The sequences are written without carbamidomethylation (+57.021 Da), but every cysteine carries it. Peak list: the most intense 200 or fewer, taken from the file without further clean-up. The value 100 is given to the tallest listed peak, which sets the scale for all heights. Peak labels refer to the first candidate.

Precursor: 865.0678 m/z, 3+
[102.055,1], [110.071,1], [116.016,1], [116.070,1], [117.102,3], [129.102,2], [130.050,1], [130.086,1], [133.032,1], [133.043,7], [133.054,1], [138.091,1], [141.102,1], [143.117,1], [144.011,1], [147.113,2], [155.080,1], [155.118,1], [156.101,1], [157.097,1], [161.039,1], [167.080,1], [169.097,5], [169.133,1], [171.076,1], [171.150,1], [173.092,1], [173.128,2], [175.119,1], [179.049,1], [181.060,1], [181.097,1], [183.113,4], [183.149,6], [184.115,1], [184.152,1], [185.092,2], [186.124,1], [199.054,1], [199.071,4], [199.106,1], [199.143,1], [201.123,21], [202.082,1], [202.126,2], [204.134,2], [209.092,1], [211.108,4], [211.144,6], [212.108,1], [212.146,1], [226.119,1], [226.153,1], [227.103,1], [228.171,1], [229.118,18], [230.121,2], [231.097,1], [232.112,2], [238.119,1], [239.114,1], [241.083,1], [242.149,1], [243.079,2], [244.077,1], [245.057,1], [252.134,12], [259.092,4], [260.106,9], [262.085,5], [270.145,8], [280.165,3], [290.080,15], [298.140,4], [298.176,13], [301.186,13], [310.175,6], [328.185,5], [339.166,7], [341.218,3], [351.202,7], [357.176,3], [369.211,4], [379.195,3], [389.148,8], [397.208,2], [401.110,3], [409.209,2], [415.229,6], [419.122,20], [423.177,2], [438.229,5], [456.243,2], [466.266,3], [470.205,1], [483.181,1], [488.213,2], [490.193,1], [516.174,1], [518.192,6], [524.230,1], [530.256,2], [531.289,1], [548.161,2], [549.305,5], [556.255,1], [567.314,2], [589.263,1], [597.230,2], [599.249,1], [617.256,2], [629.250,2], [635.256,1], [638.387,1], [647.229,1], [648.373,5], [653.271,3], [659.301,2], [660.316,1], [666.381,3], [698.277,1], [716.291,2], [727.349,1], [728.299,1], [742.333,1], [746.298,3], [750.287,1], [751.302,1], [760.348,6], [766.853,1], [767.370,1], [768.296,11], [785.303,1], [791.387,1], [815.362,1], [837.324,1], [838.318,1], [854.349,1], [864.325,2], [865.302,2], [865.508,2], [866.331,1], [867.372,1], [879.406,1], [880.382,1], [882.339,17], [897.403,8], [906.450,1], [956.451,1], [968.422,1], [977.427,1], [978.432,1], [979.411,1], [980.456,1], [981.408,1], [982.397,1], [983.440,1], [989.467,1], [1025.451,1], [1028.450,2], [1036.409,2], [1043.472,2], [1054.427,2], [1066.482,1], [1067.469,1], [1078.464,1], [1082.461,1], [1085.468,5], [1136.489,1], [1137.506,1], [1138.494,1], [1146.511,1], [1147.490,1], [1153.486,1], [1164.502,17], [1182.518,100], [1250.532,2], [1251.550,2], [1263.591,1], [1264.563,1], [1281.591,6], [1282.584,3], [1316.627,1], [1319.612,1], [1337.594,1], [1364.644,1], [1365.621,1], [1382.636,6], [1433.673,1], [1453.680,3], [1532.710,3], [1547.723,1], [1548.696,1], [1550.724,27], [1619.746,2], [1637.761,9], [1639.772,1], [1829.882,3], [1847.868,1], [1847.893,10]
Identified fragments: 1182.518: y11; 1550.724: y15; 201.123: a2; 419.122: internal CEE; 229.118: b2; 1164.502: y11-H2O; 290.080: internal CE; 301.186: y3; 298.176: internal PLS; 252.134: internal PAT-H2O; 1847.893: y18; 260.106: internal VC; 1637.761: y16; 270.145: internal PAT; 389.148: internal VCE; 897.403: y8; 133.043: immonium C(cam); 1382.636: y13; 183.149: internal PL-CO; 518.192: internal VCEE; 760.348: y7; 1281.591: y12; 310.175: b3-H2O; 415.229: y4; 211.144: internal PL; 169.097: internal PA; 1085.468: y10; 262.085: internal CE-CO; 328.185: b3; 369.211: internal LSPA; 211.108: b2-H2O; 259.092: internal EE; 1532.710: y15-H2O; 280.165: internal PLS-H2O; 401.110: internal CEE-H2O; 746.298: b6; 653.271: internal PGMHTE; 1282.584: y12 13C; 1453.680: y14; 466.266: internal PLSPA; 357.176: internal SPAT; 1829.882: y18-H2O; 567.314: internal PLSPAT; 659.301: y6; 423.177: internal PGMH; 617.256: b5; 204.134: y2; 1619.746: y16-H2O; 230.121: b2 13C; 488.213: b4; 530.256: y5; 232.112: internal VC-CO; 1028.450: y9; 147.113: y1; 202.126: a2 13C; 129.102: y1-H2O; 1043.472: b9; 185.092: internal SP; 766.853: y15-H2O++; 141.102: internal PA-CO; 980.456: y19-NH3++; 470.205: b4-H2O; 241.083: internal EE-H2O; 102.055: a1; 516.174: internal CEEP; 155.080: internal PG; 742.333: y7-H2O; 728.299: b6-H2O; 110.071: immonium H; 524.230: internal PGMHT; 209.092: internal EP-H2O; 483.181: internal HTED; 227.103: internal EP; 880.382: y8-NH3; 173.092: internal AT; 157.097: internal SP-CO; 599.249: b5-H2O; 727.349: y14++; 130.086: y1-NH3; 184.152: internal PL-CO 13C; 1025.451: b9-H2O; 589.263: a5; 231.097: internal TE; 1067.469: y10-H2O; 1365.621: y13-NH3; 186.124: y2-H2O; 212.146: internal PL 13C; 1263.591: y12-H2O; 1264.563: y12-NH3; 1138.494: b21-NH3++; 1547.723: b15-H2O; 199.143: internal VV; 199.106: internal EP-CO; 239.114: internal HT; 171.150: internal VV-CO; 167.080: internal SP-H2O
Leading candidate: EVVCEEPLSPATVPGMHTEDNPGK
Confidence: 99%
PTMs: only the fixed ones
Elemental formula: C109H173N29O40S2
Matched intensity: 75%
Precursor neutral mass: 2592.182 Da

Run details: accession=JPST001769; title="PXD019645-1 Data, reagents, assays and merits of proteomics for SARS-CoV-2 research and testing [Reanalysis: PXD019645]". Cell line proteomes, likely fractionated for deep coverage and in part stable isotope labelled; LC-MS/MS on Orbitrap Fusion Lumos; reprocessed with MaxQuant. Peptides were generated by digestion with trypsin. The data come from Orbitrap Fusion Lumos.